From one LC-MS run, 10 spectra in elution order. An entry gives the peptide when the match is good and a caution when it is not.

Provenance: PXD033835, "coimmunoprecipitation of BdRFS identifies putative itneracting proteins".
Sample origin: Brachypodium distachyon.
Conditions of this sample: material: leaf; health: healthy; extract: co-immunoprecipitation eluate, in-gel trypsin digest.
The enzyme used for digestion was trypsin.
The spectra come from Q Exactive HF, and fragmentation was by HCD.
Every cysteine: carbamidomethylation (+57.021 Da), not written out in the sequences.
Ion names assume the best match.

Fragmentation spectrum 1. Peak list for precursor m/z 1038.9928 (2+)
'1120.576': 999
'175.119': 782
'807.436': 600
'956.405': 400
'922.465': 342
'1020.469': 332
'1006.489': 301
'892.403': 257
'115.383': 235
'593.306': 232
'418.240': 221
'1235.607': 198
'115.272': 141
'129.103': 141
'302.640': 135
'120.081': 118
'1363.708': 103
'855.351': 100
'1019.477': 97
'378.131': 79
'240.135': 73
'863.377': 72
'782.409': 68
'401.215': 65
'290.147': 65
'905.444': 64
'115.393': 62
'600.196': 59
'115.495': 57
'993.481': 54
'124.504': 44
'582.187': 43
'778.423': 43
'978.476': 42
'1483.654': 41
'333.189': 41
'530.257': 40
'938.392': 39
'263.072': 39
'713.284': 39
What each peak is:
y1	175.119
y3	333.189
y5	593.306
y7	778.423
y11	1120.576
y12	1235.607
y13	1363.708
y15^2	782.409
b5	600.196
b6	713.284
b8	956.405
y10-NH3	1006.489
b5-H2O	582.187
b8-CH4SO	892.403
b8-H2O	938.392
M(ox)D internal	263.072
Best match: SYM(ox)DSLKDPGTSGKPYSAR with an M+1 precursor (0.98)
Modifications: oxidation on M3
Elemental formula: C88H138N24O32S
Protein: Fructose-1,6-bisphosphatase, chloroplastic (LOC100840857, A0A2K2DTT5)
Position in protein: 362-380
Order not fixed by the main ion series: S1-D4, P9-S12, G13-K14, P15-Y16, S17-A18

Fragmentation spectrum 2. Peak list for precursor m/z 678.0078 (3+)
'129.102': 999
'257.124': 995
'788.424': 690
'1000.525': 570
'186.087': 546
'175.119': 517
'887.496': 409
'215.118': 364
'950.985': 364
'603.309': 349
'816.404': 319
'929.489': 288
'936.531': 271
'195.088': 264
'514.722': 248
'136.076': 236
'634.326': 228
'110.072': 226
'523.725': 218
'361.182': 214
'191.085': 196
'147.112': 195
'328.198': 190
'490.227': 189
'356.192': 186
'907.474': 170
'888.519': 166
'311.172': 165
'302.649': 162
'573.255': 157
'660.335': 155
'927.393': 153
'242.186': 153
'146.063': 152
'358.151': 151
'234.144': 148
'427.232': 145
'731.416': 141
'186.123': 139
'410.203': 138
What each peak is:
y1	175.119
y3	361.182
y4	490.227
y5	603.309
y6	731.416
y7	788.424
y8	887.496
y18^2	907.474
y19^2	950.985
y19^3	634.326
b11^2	523.725
b12^2	573.255
b10-H2O	927.393
b11-H2O^2	514.722
a2	191.085
immonium H	110.072
Best match: MSGGD(-h2o)HIHAGTVVGKLEGER (0.50); else MSGGDHIHAGT(-h2o)VVGKLEGER (0.25); else MS(-h2o)GGDHIHAGTVVGKLEGER (0.05)

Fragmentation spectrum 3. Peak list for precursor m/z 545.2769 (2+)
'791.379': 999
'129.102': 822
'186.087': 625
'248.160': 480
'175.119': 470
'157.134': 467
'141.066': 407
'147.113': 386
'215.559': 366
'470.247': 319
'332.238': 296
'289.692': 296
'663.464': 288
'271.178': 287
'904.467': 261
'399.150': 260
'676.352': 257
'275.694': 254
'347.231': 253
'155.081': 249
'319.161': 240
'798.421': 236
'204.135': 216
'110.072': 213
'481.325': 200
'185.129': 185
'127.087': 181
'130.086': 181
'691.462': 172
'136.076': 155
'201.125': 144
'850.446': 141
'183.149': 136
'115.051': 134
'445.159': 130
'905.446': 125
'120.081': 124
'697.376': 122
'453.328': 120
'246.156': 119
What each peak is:
y1	147.113
y2	248.160
y3	347.231
y6	676.352
y7	791.379
y8	904.467
b2	115.051
b3	186.087
y1-H2O	129.102
y1-NH3	130.086
DDS(fo)V internal	445.159
Best match: GGAIDDS(fo)VVTK (0.85)
Modifications: formylation on S7
Elemental formula: C45H76N12O19
Protein: Aminomethyltransferase (LOC100824957, I1J202)
Position in protein: 128-138
Order not fixed by the main ion series: D6-V8

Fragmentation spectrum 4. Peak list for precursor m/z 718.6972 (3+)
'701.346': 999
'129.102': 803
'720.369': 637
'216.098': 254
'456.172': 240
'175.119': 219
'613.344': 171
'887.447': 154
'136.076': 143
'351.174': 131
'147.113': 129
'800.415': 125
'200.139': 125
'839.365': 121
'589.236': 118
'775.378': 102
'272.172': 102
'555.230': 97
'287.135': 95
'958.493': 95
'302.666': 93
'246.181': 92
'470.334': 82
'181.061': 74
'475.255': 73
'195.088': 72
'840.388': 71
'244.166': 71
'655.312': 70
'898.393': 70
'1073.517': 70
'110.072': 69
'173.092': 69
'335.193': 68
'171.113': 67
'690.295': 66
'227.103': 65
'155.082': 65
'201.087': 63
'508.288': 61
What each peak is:
y1	147.113
y2	246.181
y4	475.255
y6	701.346
y6^2	351.174
y7	800.415
y8	887.447
y9	958.493
y10	1073.517
b2	171.113
y1-H2O	129.102
GTAG internal	287.135
PEND internal	456.172
Best match: VAKPGVGTAGN(deam)GADASVPENDVK (0.85)
Modifications: deamidation on N11
Elemental formula: C90H148N26O35
Protein: RCC1-like domain-containing protein (LOC100838746, I1IXX2)
Position in protein: 421-443
Order not fixed by the main ion series: V1-A2, K3-A13, P18-E19, N20-D21

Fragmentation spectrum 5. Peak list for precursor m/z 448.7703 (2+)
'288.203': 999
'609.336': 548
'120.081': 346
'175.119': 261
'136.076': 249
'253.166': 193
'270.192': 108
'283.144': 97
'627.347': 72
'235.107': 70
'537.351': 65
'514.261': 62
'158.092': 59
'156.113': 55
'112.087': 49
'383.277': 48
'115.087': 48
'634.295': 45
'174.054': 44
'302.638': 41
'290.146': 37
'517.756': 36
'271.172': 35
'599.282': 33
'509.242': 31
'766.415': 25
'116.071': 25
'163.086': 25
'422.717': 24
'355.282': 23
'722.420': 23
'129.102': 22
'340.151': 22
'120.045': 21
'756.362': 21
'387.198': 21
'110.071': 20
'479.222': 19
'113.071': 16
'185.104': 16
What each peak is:
y1	175.119
y2	288.203
y4	514.261
y5	627.347
b2	270.192
b3	383.277
b5	609.336
b6	722.420
y1-NH3	158.092
b2-NH3	253.166
a3	355.282
IED(-h2o) internal	340.151
immonium R-NH3	112.087
Best match: RLIED(-h2o)LR (0.60); else RLIE(-h2o)DLR (0.25)
Protein: RING-type E3 ubiquitin transferase (LOC100824267, I1GRX6)
Position in protein: 546-552

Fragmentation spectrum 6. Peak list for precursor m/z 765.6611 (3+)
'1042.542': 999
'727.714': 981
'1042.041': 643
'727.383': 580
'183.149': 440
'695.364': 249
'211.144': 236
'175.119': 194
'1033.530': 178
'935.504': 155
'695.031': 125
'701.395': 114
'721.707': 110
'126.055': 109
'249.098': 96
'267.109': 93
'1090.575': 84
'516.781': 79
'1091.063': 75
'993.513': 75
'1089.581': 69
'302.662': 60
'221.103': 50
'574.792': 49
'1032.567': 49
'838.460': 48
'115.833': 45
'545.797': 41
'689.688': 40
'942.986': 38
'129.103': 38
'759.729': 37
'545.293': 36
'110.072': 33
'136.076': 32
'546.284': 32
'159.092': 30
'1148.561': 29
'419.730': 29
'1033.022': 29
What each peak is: no assignments
Best match: no confident match

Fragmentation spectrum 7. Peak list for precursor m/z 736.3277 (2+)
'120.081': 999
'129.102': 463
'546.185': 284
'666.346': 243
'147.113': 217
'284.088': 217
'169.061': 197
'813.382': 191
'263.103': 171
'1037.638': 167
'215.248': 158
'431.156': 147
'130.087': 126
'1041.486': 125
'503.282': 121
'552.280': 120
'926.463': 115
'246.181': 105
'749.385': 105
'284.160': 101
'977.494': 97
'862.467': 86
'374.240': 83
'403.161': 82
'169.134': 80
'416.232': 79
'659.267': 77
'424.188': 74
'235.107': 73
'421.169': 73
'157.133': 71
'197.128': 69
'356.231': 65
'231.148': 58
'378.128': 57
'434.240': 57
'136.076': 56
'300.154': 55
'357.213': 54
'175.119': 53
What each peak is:
y1	147.113
y2	246.181
y3	374.240
y4	503.282
y5	666.346
y6	813.382
y7	926.463
y8	1041.486
b2	169.061
b3	284.088
b4	431.156
b5	546.185
b6	659.267
y1-H2O	129.102
y1-NH3	130.087
y3-H2O	356.231
y3-NH3	357.213
y6-CH4SO	749.385
y7-CH4SO	862.467
y8-CH4SO	977.494
a4	403.161
DF-CO internal	235.107
DF internal	263.103
DFD internal	378.128
YEQ internal	421.169
LM(ox)Y internal	424.188
immonium F	120.081
immonium Y	136.076
Best match: AN(-nh3)DFDLM(ox)YEQVK (0.75)

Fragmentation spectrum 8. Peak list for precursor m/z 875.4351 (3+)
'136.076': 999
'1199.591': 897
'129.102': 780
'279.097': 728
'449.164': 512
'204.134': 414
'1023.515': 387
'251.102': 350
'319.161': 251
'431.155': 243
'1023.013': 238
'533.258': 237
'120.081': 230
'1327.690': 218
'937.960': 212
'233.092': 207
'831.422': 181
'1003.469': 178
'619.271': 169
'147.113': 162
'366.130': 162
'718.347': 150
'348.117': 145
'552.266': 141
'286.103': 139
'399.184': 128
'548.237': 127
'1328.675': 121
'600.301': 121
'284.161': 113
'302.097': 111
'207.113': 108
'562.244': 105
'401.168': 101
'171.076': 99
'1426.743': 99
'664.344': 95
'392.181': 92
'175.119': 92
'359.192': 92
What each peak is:
y1	147.113
y2	204.134
y3	319.161
y5	533.258
y7^2	359.192
y8	831.422
y10	1003.469
y12	1199.591
y12^2	600.301
y13	1327.690
y13^2	664.344
y14	1426.743
y18^2	937.960
y20^2	1023.013
b2	279.097
b3	366.130
y1-H2O	129.102
b3-H2O	348.117
b4-H2O	449.164
b6-H2O	619.271
a2	251.102
DAD internal	302.097
DADV internal	401.168
immonium F	120.081
immonium Y	136.076
y20^2 M+1	1023.515
Best match: YDSTLGIFDADVKPVGDNAIS(fo)VDGK (0.85)
Modifications: formylation on S21
Elemental formula: C115H178N28O42
Protein: Glyceraldehyde-3-phosphate dehydrogenase (LOC100846055, A0A0Q3GPX9)
Position in protein: 123-147
Order not fixed by the main ion series: Y1-D2, T4-L5, G6-I7, F8-D11, P14-V15, G16-D17, A19-I20, S21-V22

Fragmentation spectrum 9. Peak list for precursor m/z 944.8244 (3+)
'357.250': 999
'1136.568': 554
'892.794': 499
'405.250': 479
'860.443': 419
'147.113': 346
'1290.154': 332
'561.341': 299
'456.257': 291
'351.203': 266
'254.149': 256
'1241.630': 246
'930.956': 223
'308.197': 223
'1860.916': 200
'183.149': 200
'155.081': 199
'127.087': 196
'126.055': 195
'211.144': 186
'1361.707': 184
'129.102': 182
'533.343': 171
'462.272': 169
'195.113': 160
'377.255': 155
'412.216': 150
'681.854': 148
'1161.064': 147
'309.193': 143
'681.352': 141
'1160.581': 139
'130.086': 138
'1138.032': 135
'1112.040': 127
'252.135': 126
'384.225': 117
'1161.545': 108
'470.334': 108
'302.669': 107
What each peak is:
y1	147.113
y3	357.250
y4	470.334
y12	1361.707
y12^2	681.352
y17	1860.916
y17^2	930.956
y22^2	1136.568
y24^2	1241.630
y25^2	1290.154
y25^3	860.443
y26^3	892.794
b3	254.149
b4	351.203
b6	561.341
y1-NH3	130.086
b23-NH3^2	1138.032
a2	129.102
a6	533.343
GP-CO internal	127.087
GP internal	155.081
PL-CO internal	183.149
PP internal	195.113
PL internal	211.144
GPP internal	252.135
PPL internal	308.197
PPPL internal	405.250
PSGGL internal	412.216
y12^2 M+1	681.854
Best match: VGPPPLPSGGLPGTEN(deam)SDEARDFALPLK (0.85)
Modifications: deamidation on N16
Elemental formula: C126H198N32O42
Protein: Uncharacterized protein (BRADI_1g25430v3, A0A2K2DL14)
Position in protein: 128-155
Order not fixed by the main ion series: V1-G2, P5-L6, P7-L11, P12-N16, S17-A24, P26-L27

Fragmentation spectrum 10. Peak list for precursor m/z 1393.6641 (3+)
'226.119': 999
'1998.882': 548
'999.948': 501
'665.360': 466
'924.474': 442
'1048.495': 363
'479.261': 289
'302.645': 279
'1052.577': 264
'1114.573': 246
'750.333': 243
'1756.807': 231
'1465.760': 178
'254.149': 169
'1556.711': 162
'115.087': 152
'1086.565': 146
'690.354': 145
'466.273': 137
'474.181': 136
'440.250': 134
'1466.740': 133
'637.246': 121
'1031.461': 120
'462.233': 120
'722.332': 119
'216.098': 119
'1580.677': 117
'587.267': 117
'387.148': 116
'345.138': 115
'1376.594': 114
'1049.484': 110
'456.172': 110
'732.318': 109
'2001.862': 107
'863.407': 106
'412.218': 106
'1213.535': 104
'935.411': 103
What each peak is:
y8	690.354
y10	924.474
y12	1213.535
y13	1376.594
y15	1580.677
y19	1998.882
y19^2	999.948
y20^2	1049.484
b5	587.267
b6	750.333
b7	863.407
b9	1048.495
y30-H2O^2	1556.711
b6-H2O	732.318
b9-NH3	1031.461
a6	722.332
APG internal	226.119
VPG internal	254.149
SQE internal	345.138
QEE internal	387.148
YLNA internal	462.233
SQEE internal	474.181
Best match: ISQEEYLNAPGETFSVTLTVPGTYGFYCEPHAGAGMVGK with an M+1 precursor (0.90)
Modifications: only the fixed ones
Elemental formula: C187H277N45O60S2
Protein: Plastocyanin (LOC100827604, I1H252)
Position in protein: 114-152
Order not fixed by the main ion series: I1-E5, N8-A9, P10-T19, P21-Y24, G25-F26, C28-E29, P30-H31, A32-K39